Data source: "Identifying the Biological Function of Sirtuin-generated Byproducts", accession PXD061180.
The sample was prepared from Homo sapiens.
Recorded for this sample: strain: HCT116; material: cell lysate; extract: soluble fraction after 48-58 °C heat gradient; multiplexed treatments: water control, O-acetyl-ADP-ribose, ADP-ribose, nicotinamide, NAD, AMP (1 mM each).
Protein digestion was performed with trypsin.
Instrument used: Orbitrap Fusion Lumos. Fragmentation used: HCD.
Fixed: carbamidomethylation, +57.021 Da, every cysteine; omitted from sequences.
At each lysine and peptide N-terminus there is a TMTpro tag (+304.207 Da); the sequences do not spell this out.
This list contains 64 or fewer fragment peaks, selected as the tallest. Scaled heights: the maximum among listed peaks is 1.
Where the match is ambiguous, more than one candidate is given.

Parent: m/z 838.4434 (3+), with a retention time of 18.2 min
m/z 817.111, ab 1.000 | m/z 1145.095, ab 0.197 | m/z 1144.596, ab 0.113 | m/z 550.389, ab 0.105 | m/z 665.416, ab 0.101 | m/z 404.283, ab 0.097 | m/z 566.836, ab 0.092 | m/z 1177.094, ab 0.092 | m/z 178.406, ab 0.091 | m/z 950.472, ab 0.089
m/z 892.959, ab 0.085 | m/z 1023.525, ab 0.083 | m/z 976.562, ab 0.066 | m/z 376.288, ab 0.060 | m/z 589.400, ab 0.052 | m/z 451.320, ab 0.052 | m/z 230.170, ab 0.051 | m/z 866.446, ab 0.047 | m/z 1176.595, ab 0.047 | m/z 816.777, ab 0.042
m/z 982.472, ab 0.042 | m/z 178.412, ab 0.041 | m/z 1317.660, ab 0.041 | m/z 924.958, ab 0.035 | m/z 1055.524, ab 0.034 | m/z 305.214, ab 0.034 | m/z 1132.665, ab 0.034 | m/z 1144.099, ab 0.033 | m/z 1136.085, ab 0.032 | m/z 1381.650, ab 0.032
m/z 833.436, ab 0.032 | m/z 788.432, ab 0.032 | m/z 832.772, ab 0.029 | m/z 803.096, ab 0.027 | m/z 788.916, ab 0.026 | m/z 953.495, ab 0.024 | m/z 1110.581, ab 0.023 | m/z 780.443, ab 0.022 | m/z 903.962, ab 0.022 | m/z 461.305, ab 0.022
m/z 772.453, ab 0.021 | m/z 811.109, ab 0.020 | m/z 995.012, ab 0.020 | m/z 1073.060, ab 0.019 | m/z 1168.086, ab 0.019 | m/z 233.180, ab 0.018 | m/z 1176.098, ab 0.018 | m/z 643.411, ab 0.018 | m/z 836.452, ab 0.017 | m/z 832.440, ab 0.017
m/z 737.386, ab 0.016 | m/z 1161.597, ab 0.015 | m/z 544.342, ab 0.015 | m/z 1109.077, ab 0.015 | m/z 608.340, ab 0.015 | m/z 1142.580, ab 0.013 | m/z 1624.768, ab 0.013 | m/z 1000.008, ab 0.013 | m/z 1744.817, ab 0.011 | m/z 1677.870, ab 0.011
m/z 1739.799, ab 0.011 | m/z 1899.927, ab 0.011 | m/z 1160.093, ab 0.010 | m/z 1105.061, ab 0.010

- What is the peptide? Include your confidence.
  - VGM[+15.9949]VETNSQDRPVDDVK (prob. 0.99)

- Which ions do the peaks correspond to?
    451.320 y1
  550.389 y2
  665.416 y3
  780.443 y4
  976.562 y6
  1132.665 y7
  566.836 y7 2+
  788.916 y11 2+
  1677.870 y12
  903.962 y13 2+
  953.495 y14 2+
  1055.524 y16 2+
  404.283 b1
  461.305 b2
  608.340 b3
  836.452 b5
  1381.650 b10
  924.958 b14 2+
  982.472 b15 2+
  1023.525 y16-CH4SO 2+
  544.342 b3-CH4SO
  643.411 b4-CH4SO
  772.453 b5-CH4SO
  1317.660 b10-CH4SO
  1899.927 b15-CH4SO
  376.288 a1
  817.111 precursor-CH4SO 3+
  832.440 precursor-H2O 3+
  832.772 precursor-NH3 3+
  305.214 tag ion

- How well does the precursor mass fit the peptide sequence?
  A theoretical m/z of 838.4436 puts the error at -0.2 ppm.

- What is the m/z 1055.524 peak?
  The peak at m/z 1055.524 is assigned to y16 2+, which represents the last 16 residues (GMVETNSQDRPVDDVK), charge 2+.

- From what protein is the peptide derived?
  Peptidyl-prolyl cis-trans isomerase-like 1 (PPIL1, Q9Y3C6), residues 142 to 158.

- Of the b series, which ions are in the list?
  b1, b2, b3, b5, b10, b14 and b15.